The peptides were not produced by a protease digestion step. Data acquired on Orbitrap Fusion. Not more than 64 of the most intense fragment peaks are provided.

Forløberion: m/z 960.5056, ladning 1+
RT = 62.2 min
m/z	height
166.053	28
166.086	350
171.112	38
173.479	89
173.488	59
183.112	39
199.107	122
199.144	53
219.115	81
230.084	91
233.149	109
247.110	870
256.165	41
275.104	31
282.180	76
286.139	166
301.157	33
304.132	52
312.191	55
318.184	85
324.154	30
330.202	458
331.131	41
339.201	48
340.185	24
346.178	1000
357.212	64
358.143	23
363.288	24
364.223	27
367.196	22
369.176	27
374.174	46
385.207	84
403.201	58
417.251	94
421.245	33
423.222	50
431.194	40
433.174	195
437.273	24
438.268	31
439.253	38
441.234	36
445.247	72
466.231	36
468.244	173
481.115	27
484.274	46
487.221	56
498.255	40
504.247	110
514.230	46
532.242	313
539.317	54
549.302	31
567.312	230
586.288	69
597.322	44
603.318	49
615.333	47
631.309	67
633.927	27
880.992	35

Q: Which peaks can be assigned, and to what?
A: {"171.112": "int PT-CO", "183.112": "b_2-CH4SO", "199.107": "int PT", "199.144": "int VV", "219.115": "a_2", "233.149": "y_2", "247.110": "b_2", "256.165": "int VVG", "282.180": "b_3-CH4SO", "286.139": "int VGE", "312.191": "y_3-H2O", "318.184": "a_3", "330.202": "y_3", "346.178": "b_3", "385.207": "int VVGE", "403.201": "int M[+15.9949]VVG", "417.251": "a_4", "438.268": "b_5-CH4SO", "441.234": "y_4-H2O", "445.247": "b_4", "498.255": "y_5-H2O", "567.312": "b_6-CH4SO", "597.322": "y_6-H2O", "603.318": "a_6", "615.333": "y_6", "631.309": "b_6"}

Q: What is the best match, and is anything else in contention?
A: VM[+15.9949]VVGEPTL
Confidence: secure, 99%

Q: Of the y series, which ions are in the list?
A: y2, y3 and y6.

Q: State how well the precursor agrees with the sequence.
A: The calculated m/z comes out at 960.5070, for an error of -1.5 ppm.